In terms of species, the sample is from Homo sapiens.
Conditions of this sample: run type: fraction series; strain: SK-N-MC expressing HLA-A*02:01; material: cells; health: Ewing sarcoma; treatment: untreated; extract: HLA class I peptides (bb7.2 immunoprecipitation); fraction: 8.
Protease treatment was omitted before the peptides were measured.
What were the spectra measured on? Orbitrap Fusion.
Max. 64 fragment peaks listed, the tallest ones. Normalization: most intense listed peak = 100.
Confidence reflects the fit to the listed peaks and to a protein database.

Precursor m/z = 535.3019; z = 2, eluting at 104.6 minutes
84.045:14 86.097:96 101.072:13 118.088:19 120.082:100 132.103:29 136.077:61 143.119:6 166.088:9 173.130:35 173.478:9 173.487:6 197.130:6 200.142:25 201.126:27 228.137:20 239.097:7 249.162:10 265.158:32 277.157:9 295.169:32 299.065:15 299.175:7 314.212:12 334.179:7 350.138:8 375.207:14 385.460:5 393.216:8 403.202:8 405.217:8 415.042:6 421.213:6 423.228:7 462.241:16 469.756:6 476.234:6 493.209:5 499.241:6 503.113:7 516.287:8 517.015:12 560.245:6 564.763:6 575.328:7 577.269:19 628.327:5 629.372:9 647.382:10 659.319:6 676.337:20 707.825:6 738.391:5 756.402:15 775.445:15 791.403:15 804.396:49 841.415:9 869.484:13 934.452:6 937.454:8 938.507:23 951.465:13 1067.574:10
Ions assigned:
Imm-Q-NH3 84.045
Imm-L/I 86.097
Imm-Q 101.072
y1 132.103
Imm-Y 136.077
a2 173.130
b2 201.126
y2-H2O 277.157
y2 295.169
int(GLQ) 299.175
b3 314.212
int(IYG) 334.179
y3-H2O 405.217
y3 423.228
int(YGLQ) 462.241
b5-H2O 516.287
b6-H2O 629.372
b6 647.382
y6 756.402
b7 775.445
y7 869.484
b8 938.507
Top hit: SIIYGLQYL [secure, 99%]
Mods: none
Calculated mass: 1068.5855 Da
Explained intensity: 46%
Protein: NEDD8-conjugating enzyme Ubc12 (UBE2M, P61081)
Protein's organism: Homo sapiens
Stretches of unproven order: S1-I2, Y4-L6